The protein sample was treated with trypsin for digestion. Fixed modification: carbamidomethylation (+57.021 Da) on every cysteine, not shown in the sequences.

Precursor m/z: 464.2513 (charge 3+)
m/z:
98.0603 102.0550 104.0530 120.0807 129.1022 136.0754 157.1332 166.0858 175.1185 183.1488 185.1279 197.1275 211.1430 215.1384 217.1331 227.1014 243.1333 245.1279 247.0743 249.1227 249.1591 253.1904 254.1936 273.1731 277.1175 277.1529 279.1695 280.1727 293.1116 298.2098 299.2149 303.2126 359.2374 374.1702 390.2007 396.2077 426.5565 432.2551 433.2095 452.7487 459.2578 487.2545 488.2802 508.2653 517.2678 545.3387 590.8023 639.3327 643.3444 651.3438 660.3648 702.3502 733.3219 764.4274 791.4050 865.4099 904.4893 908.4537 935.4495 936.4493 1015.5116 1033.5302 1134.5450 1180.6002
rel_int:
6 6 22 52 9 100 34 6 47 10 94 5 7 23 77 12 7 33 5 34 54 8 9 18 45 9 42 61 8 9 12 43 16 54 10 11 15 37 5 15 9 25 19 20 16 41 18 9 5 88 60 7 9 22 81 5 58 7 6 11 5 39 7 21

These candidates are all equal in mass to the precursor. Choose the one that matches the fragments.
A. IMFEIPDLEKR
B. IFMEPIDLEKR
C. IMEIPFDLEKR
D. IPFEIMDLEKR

IPFEIMDLEKR, candidate D.

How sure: 0.99
Assignments: immonium E 102.06, immonium M 104.05, immonium F 120.08, y1 175.12, a2 183.15, b2 211.14, y4^2 273.17, y2 303.21, internal PFE 374.17, internal FEI 390.20, y6^2 396.21, y10^3 426.56, y3 432.26, y7^2 452.75, a4 459.26, b4 487.25, y8-H2O^2 508.27, y8^2 517.27, y4 545.34, y9^2 590.80, y10^2 639.33, y5-NH3 643.34, y5 660.36, internal PFEIMD 733.32, y6 791.41, y7 904.49, y8-H2O 1015.51, y8 1033.53, y9 1180.60